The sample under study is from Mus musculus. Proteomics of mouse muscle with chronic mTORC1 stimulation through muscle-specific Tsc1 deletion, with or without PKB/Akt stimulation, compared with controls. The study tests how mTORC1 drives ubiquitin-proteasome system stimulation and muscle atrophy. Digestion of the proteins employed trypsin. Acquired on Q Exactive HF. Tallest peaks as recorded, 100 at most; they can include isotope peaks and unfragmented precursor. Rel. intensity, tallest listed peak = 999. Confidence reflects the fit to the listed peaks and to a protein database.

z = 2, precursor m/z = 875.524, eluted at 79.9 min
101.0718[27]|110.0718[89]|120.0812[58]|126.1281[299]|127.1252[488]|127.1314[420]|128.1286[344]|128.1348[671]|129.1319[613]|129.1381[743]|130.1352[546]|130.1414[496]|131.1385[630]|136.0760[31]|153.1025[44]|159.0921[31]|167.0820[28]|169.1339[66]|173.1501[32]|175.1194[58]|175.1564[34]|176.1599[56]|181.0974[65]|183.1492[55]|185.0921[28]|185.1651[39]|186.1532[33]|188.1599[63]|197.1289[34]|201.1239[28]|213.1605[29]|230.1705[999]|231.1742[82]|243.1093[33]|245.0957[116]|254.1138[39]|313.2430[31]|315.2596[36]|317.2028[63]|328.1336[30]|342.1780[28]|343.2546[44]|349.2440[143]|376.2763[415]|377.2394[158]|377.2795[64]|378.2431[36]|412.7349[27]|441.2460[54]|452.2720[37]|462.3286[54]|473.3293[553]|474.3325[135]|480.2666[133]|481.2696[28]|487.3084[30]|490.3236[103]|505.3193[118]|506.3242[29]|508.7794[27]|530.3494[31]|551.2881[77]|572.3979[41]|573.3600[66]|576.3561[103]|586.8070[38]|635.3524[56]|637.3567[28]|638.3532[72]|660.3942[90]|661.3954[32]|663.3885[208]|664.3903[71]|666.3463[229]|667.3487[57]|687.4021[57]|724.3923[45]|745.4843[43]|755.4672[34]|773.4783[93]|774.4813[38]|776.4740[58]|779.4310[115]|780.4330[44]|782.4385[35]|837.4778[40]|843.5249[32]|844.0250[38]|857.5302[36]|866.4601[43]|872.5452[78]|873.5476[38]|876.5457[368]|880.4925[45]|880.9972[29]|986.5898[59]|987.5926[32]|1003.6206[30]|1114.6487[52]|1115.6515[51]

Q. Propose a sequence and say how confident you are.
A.
- [TMT6plex]-FLM[Oxidation]SLVNQVPK[TMT6plex] | 0.99

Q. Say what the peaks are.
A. {"376.2763": "y1", "473.3293": "y2", "572.3979": "y3", "687.4021": "y10^2+", "377.2394": "b1", "490.3236": "b2", "637.3567": "b3", "724.3923": "b4", "837.4778": "b5", "505.3193": "y7-NH3^2+", "573.3600": "b3-CH4SO", "660.3942": "b4-CH4SO", "773.4783": "b5-CH4SO", "872.5452": "b6-CH4SO", "986.5898": "b7-CH4SO", "1114.6487": "b8-CH4SO", "349.2440": "a1", "462.3286": "a2", "843.5249": "prec-CH4SO^2+", "342.1780": "int(VNQ)", "441.2460": "int(VNQV)", "101.0718": "imm(Q)", "120.0812": "imm(F)", "230.1705": "tag ion", "126.1281": "reporter ion", "127.1252": "reporter ion", "127.1314": "reporter ion", "128.1286": "reporter ion", "128.1348": "reporter ion", "129.1319": "reporter ion", "129.1381": "reporter ion", "130.1352": "reporter ion", "130.1414": "reporter ion", "131.1385": "reporter ion", "231.1742": "tag ion M+1", "377.2795": "y1 M+1", "378.2431": "b1 M+1", "474.3325": "y2 M+1", "661.3954": "b4-CH4SO M+1", "774.4813": "b5-CH4SO M+1", "844.0250": "prec-CH4SO^2+ M+1", "873.5476": "b6-CH4SO M+1", "987.5926": "b7-CH4SO M+1", "1115.6515": "b8-CH4SO M+1"}

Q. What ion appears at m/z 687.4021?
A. m/z 687.4021 is identified as y10^2+, representing the last 10 residues (LMSLVNQVPK), charge 2+.

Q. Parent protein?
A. Eukaryotic translation initiation factor 3 subunit F (Eif3f, Q9DCH4), residues 311 to 321.

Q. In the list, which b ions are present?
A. b1, b2, b3, b4 and b5.